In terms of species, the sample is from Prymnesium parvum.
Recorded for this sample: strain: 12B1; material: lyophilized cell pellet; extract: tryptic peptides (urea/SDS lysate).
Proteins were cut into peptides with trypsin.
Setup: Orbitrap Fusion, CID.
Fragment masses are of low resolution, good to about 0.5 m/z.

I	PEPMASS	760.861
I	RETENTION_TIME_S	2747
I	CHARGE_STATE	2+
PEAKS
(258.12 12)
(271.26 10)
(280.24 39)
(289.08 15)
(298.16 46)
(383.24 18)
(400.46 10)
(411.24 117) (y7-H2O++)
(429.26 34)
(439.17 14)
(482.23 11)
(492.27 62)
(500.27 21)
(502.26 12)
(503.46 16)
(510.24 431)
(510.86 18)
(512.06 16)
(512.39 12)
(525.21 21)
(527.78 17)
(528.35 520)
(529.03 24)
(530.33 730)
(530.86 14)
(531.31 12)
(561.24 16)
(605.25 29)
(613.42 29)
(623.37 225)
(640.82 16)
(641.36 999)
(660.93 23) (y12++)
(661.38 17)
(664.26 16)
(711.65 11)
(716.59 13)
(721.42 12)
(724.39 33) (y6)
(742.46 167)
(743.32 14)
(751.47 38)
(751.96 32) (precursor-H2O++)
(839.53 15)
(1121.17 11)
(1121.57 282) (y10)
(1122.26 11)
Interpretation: EAAQPNADATLYEK (very likely, 90%)
Modifications: none
Elemental formula: C65H101N17O25
Monoisotopic mass: 1519.7155 Da
Matched intensity: 11%
Backbone bonds with an ion: 3 of 13
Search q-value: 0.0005
Protein match: Tetratricopeptide repeat protein 30 (AB1Y20_000279, A0AB34K5E6)
Protein's organism: Prymnesium parvum
Observed mass: 1519.707 Da